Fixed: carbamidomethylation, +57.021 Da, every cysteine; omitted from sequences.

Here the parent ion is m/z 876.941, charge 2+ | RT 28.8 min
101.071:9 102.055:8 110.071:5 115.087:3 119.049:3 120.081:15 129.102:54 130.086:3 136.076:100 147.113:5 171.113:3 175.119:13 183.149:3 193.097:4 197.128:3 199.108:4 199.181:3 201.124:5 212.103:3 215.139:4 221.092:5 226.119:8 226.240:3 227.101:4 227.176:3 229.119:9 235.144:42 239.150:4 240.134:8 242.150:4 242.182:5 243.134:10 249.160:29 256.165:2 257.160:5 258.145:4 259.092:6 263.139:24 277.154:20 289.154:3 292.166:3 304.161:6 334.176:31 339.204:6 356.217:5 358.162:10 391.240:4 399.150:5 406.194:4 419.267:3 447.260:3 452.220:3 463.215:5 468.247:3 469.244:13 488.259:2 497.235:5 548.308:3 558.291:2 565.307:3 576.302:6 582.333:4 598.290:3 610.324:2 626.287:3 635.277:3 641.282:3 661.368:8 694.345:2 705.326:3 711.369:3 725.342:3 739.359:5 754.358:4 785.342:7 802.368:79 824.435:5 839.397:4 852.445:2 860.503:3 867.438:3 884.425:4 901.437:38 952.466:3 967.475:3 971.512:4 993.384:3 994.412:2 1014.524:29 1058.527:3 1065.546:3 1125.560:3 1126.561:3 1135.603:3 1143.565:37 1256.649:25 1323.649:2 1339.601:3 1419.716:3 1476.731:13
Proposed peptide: YLGYLEIVPNSAEER
Assignment confidence: 99%
Not ruled out: none
Mods: none
Elemental formula: C79H121N19O26
Share of listed intensity explained: 59%
Backbone bonds with an ion: 9 of 14
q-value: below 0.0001
Observed mass: 1751.867 Da
Peak assignments: 102.055 [Imm-E] | 136.076 [Imm-Y] | 171.113 [LG internal] | 175.119 [y1] | 193.097 [GY-CO internal] | 197.128 [VP internal] | 212.103 [PN internal] | 215.139 [LE-CO internal] | 221.092 [GY internal] | 243.134 [LE internal] | 249.160 [a2] | 259.092 [EE internal] | 277.154 [b2] | 304.161 [y2] | 334.176 [b3] | 356.217 [LEI internal] | 406.194 [YLE internal] | 447.260 [LGYL internal] | 463.215 [GYLE internal] | 469.244 [a4] | 497.235 [b4] | 610.324 [b5] | 711.369 [a6] | 739.359 [b6] | 785.342 [y7-NH3] | 802.368 [y7] | 852.445 [b7] | 901.437 [y8] | 1014.524 [y9] | 1125.560 [y10-H2O] | 1126.561 [y10-H2O M+1] | 1143.565 [y10] | 1256.649 [y11] | 1419.716 [y12] | 1476.731 [y13]

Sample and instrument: The sample was digested using trypsin. Instrument of acquisition: Orbitrap Exploris 480.